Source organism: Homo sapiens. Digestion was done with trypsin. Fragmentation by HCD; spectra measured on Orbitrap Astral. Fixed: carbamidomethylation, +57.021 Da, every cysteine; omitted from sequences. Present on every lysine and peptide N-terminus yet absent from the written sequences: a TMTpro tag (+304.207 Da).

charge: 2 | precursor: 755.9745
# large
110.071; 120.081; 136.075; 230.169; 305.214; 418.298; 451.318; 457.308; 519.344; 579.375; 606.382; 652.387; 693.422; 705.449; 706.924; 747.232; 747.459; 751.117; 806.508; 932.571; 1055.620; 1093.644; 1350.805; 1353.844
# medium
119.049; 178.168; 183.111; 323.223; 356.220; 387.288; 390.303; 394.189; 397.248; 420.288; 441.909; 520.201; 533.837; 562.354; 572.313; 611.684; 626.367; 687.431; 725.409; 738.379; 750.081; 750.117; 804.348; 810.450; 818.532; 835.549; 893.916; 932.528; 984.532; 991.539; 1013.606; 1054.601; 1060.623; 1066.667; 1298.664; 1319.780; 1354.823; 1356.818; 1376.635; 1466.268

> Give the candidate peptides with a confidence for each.
LTSVINQK, high

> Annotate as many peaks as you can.
  451.32 y1
  579.38 y2
  693.42 y3
  806.51 y4
  1093.64 y7
  418.30 b1
  519.34 b2
  606.38 b3
  705.45 b4
  818.53 b5
  932.57 b6
  1060.62 b7
  562.35 y2-NH3
  687.43 b4-H2O
  390.30 a1
  747.46 parent-NH3^2
  305.21 cleaved tag